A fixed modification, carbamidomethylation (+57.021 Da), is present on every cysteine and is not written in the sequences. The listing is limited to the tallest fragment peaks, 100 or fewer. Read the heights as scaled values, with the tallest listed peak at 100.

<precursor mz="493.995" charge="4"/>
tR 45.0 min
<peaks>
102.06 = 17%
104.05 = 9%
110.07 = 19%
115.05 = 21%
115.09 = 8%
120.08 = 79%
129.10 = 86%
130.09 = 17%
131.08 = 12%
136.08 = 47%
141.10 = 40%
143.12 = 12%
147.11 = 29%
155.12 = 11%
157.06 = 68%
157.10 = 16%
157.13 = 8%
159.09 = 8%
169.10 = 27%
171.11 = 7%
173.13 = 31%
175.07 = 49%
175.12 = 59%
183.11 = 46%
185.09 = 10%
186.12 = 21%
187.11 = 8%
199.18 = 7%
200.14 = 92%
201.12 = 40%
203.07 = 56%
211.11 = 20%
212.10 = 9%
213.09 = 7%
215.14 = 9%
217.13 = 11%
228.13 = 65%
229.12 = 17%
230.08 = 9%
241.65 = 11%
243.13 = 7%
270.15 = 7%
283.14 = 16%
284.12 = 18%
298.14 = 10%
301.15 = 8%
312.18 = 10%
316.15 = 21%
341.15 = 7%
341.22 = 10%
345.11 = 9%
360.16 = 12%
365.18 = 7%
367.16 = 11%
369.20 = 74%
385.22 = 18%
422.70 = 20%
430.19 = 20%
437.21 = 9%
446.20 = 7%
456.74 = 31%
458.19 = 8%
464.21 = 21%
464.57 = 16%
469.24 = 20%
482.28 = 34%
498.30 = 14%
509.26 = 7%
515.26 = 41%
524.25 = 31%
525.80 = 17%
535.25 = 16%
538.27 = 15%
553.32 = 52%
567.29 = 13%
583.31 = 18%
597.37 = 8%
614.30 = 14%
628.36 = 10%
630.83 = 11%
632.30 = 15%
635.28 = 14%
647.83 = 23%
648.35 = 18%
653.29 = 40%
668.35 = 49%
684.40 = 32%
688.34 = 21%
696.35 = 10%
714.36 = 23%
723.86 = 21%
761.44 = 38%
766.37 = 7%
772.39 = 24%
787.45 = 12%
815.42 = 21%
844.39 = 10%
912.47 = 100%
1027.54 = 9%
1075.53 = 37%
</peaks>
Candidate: SDLNPADGKYPFDALGHR 99%
Chemical formula: C87H129N25O28 | Theoretical neutral mass: 1971.9439 Da | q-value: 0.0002
Peak labels:
| m/z | ion |
|---|---|
| 110.07 | imm. H |
| 120.08 | imm. F |
| 136.08 | imm. Y |
| 175.07 | a_2 |
| 175.12 | y_1 |
| 203.07 | b_2 |
| 241.65 | y_4++ |
| 283.14 | internal NPA |
| 284.12 | internal PAD |
| 298.14 | b_3-H2O |
| 301.15 | internal DGK |
| 312.18 | y_2 |
| 316.15 | b_3 |
| 341.15 | internal PADG |
| 360.16 | internal PFD |
| 369.20 | y_3 |
| 430.19 | b_4 |
| 456.74 | y_8++ |
| 464.21 | internal DGKY |
| 469.24 | internal PADGK |
| 482.28 | y_4 |
| 515.26 | y_14+++ |
| 538.27 | y_9++ |
| 553.32 | y_5 |
| 630.83 | y_11++ |
| 632.30 | internal PADGKY |
| 668.35 | y_6 |
| 688.34 | y_12++ |
| 723.86 | y_13++ |
| 772.39 | y_14++ |
| 815.42 | y_7 |
| 912.47 | y_8 |
| 1075.53 | y_9 |

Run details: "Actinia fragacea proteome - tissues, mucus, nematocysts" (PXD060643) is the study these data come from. Origin (species): Actinia fragacea. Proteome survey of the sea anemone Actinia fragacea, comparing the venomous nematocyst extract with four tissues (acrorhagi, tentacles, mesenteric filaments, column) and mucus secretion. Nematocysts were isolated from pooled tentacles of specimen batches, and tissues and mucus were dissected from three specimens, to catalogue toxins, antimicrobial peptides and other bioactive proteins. Sample details: extract: SDT buffer protein extract, trypsin digest. Digestion of the proteins employed trypsin. Spectra were recorded on Q Exactive HF using HCD fragmentation.